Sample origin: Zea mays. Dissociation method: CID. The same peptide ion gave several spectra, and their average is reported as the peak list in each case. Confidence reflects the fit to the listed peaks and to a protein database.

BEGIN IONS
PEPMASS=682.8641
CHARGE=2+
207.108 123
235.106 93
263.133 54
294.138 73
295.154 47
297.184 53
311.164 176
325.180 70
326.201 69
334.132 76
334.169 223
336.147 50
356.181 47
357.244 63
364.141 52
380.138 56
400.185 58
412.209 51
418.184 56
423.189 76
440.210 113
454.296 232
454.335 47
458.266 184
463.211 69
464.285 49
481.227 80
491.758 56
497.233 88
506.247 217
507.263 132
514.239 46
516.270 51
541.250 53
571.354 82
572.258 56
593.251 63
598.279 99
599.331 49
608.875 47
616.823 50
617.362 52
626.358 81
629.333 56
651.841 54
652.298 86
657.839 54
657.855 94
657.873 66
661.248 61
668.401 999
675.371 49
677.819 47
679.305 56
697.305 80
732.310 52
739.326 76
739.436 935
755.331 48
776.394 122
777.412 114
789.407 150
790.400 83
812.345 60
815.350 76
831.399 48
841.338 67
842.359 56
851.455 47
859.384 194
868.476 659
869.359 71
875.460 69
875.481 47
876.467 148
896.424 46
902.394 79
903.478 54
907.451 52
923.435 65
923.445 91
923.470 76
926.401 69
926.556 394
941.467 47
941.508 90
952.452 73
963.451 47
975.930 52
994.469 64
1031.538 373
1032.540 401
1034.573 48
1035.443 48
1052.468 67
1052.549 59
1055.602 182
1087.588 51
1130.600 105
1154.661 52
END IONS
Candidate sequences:
1. SFVYEAPLPVSR [99%]
Monoisotopic mass: 1363.7136 Da; Explained intensity: 43%; Order not shown by the fragments: S1-F2, P9-R12
Peaks accounted for:
  207.108 a2+
  235.106 b2+
  334.169 b3+
  364.141 YEA internal
  458.266 y4+
  463.211 VYEA internal
  497.233 b4+
  507.263 y9-H2O++
  516.270 y9++
  571.354 y5+
  668.401 y6+
  679.305 b6-H2O+
  697.305 b6+
  739.436 y7+
  851.455 y8-NH3+
  868.476 y8+
  907.451 b8+
  1031.538 y9+
  1032.540 y9+ iso1
  1130.600 y10+